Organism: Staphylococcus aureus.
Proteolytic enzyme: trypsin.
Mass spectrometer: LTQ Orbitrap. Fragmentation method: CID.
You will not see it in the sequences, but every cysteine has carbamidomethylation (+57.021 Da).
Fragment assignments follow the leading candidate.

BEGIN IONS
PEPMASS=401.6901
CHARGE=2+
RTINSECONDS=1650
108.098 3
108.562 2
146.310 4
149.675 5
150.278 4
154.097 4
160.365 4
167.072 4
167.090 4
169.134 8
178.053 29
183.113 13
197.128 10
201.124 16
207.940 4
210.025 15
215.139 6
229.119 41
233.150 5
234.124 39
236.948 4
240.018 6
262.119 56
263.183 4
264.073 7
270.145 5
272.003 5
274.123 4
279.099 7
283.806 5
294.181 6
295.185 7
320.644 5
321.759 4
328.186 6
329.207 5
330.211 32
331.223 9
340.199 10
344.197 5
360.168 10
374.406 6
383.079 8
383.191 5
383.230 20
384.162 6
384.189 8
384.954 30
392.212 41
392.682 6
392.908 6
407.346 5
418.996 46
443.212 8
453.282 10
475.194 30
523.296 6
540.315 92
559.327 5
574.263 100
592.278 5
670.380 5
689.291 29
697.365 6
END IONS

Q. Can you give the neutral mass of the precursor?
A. The calculation (m/z − 1.00728) × 2 returns 801.366 Da.

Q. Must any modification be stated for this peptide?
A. Nope.

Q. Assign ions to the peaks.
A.
- 574.263: y5
- 229.119: b2
- 475.194: y4
- 689.291: y6
- 201.124: a2
- 360.168: y3
- 443.212: b4
- 392.682: prec-H2O++
- 328.186: b3

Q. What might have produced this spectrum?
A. IDVDFGH, very likely, 85%